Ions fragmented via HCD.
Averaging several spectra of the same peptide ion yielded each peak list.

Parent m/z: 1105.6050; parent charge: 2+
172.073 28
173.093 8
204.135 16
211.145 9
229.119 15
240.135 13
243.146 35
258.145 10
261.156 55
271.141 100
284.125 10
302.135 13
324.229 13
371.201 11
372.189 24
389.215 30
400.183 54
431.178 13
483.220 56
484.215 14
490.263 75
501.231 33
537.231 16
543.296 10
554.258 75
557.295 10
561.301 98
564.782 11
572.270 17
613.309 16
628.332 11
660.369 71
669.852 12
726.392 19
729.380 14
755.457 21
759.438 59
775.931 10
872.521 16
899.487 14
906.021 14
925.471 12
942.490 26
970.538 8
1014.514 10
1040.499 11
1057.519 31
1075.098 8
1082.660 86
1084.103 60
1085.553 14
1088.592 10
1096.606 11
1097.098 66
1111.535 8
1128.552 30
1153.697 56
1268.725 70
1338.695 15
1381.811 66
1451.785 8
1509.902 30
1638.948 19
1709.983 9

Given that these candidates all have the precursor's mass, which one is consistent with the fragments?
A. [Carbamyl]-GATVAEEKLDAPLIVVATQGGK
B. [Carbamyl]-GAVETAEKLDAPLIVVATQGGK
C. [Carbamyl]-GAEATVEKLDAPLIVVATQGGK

[Carbamyl]-GAVETAEKLDAPLIVVATQGGK, candidate B. For the b and y ions, the match counts are 28 for A, 33 for B and 27 for C.

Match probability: 99%
Peak labels: 172.073 [b2] | 173.093 [internal TA] | 204.135 [y2] | 211.145 [internal PL] | 229.119 [internal VE] | 240.135 [internal EK-H2O] | 243.146 [a3] | 258.145 [internal EK] | 261.156 [y3] | 271.141 [b3] | 284.125 [internal DAP] | 302.135 [internal ETA] | 324.229 [internal PLI] | 371.201 [y4-H2O] | 372.189 [y4-NH3] | 389.215 [y4] | 400.183 [b4] | 431.178 [internal ETAE] | 483.220 [b5-H2O] | 490.263 [y5] | 501.231 [b5] | 554.258 [b6-H2O] | 561.301 [y6] | 564.782 [b11 2+] | 572.270 [b6] | 613.309 [b12 2+] | 660.369 [y7] | 669.852 [b13 2+] | 726.392 [b14 2+] | 755.457 [y15 2+] | 759.438 [y8] | 775.931 [b15 2+] | 872.521 [y9] | 906.021 [y18 2+] | 925.471 [b9-NH3] | 942.490 [b9] | 970.538 [y19 2+] | 1040.499 [b10-NH3] | 1057.519 [b10] | 1082.660 [y11] | 1096.606 [p-H2O 2+] | 1097.098 [p-NH3 2+] | 1111.535 [b11-NH3] | 1128.552 [b11] | 1153.697 [y12] | 1268.725 [y13] | 1338.695 [b13] | 1381.811 [y14] | 1451.785 [b14] | 1509.902 [y15] | 1638.948 [y16] | 1709.983 [y17]